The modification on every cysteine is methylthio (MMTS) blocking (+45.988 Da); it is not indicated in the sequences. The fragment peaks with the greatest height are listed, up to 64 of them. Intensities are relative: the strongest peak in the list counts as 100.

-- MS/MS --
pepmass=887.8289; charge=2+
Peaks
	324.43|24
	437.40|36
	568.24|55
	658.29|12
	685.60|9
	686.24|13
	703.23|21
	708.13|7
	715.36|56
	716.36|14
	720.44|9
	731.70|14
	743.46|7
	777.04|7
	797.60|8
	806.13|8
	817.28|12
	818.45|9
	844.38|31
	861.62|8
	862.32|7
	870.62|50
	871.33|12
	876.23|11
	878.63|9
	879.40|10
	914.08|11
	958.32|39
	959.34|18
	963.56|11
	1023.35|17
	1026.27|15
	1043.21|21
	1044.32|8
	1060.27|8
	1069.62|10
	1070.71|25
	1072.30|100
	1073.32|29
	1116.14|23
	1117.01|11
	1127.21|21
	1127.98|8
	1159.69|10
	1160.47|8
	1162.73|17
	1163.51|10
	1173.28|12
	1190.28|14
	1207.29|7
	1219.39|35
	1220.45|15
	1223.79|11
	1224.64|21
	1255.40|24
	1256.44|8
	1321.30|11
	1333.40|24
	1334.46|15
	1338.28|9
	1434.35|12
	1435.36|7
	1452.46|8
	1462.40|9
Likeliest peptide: YCENFNNEFMLCR
P(correct): 0.99
Theoretical neutral mass: 1773.6442 Da; Precursor mass error: -0.5 ppm; Intensity explained: 54%; Taxon: Bemisia tabaci; Measured neutral mass: 1773.643 Da
Labelled peaks: y3+ at 437.40 | y4+ at 568.24 | b5-NH3+ at 686.24 | b5+ at 703.23 | y5+ at 715.36 | y5+ isotope at 716.36 | y12++ at 806.13 | b6+ at 817.28 | y6+ at 844.38 | y7+ at 958.32 | y7+ isotope at 959.34 | b8-NH3+ at 1043.21 | b8-NH3+ isotope at 1044.32 | b8+ at 1060.27 | y8+ at 1072.30 | y8+ isotope at 1073.32 | b9-NH3+ at 1190.28 | b9+ at 1207.29 | y9+ at 1219.39 | y9+ isotope at 1220.45 | b10-NH3+ at 1321.30 | y10+ at 1333.40 | y10+ isotope at 1334.46 | b10+ at 1338.28 | y11+ at 1462.40

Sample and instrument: Sample species: Bemisia tabaci. Sample details: material: whole adult insects; medium: cotton seedlings. Protease: trypsin. Data were collected on LTQ Orbitrap Velos. Fragment m/z values are accurate only to about 0.5.